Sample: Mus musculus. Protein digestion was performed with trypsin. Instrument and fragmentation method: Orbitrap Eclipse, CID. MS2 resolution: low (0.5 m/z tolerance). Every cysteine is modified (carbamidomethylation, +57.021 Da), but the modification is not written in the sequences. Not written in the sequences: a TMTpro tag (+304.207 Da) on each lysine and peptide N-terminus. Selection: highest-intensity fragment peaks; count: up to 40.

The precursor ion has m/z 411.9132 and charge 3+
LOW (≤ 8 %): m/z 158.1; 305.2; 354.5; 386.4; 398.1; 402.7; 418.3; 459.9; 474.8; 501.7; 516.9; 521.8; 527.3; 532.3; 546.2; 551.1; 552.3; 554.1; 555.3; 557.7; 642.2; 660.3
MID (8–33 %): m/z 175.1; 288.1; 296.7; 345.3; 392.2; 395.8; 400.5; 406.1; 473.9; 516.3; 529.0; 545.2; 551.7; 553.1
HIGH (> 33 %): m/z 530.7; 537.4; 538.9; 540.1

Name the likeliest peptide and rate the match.
LRDEQLR - 95%

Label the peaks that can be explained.
y1 (175.1) | y4 (545.2) | y5 (660.3) | b1 (418.3) | b3^2 (345.3) | b5^2 (473.9) | b6^2 (530.7) | y1-NH3 (158.1) | y4-H2O (527.3) | b2^2 or y2 (288.1) | precursor-H2O^3 (406.1) | y4 13C (546.2)

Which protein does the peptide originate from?
Threonine--tRNA ligase 2, cytoplasmic (Tars3, Q8BLY2), residues 32 to 38.